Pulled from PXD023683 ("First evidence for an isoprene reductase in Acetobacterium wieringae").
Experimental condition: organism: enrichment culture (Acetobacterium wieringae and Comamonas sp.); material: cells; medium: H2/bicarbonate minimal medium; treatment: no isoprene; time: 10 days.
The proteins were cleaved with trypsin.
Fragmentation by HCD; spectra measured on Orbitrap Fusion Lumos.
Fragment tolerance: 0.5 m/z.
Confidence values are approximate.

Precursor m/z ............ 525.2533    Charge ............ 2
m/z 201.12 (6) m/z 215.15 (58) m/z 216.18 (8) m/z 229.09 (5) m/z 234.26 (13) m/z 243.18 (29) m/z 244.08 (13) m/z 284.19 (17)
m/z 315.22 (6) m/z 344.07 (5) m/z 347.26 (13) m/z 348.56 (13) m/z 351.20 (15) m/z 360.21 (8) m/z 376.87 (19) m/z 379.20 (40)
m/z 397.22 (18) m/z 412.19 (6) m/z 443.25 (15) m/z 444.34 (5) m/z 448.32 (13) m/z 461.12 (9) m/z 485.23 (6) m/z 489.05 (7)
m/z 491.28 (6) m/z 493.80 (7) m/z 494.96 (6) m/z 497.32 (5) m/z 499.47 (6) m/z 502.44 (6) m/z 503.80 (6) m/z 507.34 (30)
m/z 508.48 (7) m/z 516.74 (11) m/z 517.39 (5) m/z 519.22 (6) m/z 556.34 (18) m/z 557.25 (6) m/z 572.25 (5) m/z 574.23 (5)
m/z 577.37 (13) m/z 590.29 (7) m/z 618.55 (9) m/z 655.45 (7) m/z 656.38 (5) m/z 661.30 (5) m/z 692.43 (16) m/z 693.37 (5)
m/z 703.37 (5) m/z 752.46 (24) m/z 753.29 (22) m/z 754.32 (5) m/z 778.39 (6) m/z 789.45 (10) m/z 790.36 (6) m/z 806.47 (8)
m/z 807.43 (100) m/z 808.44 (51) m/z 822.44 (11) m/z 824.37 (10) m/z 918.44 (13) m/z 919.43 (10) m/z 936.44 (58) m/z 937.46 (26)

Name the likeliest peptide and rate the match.
LEDDETLSK
Confidence in the match: 0.99

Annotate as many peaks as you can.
[(215.15, "a2"), (234.26, "y2"), (243.18, "b2"), (347.26, "y3"), (448.32, "y4"), (574.23, "a5"), (577.37, "y5"), (692.43, "y6"), (693.37, "y6+i"), (703.37, "b6"), (789.45, "y7-H2O"), (807.43, "y7"), (808.44, "y7+i"), (918.44, "y8-H2O"), (936.44, "y8"), (937.46, "y8+i")]

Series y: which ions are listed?
y2, y3, y4, y5, y6, y7 and y8.

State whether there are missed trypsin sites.
Count: 0.

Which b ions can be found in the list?
b2 and b6.